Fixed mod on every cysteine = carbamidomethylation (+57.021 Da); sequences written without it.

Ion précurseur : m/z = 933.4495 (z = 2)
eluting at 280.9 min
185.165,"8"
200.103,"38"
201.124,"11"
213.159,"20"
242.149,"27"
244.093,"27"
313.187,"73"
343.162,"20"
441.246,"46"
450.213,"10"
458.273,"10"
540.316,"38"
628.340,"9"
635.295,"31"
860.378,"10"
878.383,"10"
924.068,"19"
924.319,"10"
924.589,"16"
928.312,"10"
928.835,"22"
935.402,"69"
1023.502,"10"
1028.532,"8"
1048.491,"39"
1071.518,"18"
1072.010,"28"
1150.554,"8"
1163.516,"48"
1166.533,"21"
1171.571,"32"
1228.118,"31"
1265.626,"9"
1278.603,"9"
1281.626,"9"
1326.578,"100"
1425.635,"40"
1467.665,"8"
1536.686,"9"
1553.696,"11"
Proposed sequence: (+43.01)-GVIQVYDLGQDGQGMSR
Probability: 0.99
Alternatives: -
Formula: C77H124N24O28S; Calculated monoisotopic mass: 1864.8738 Da; Matched intensity: 67%; Protein: Nuclear pore complex protein Nup155 (NUP155, O75694); Location: 298-314; Measured neutral mass: 1864.884 Da
Explained peaks:
185.17: int(VI-CO)
200.10: b2
213.16: int(VI)
242.15: int(IQ)
244.09: int(QD)
313.19: b3
441.25: b4
450.21: y4
540.32: b5
635.30: y6
860.38: y8-H2O
878.38: y8
935.40: y9
1048.49: y10
1163.52: y11
1326.58: y12
1425.64: y13
1536.69: y14-NH3
1553.70: y14

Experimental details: Taxonomy: Homo sapiens. Sample conditions: material: cell lysate tryptic digest; method: 1D RP UHPLC-MS/MS, 480 min gradient. Digestion: trypsin. The spectra were recorded with HCD fragmentation.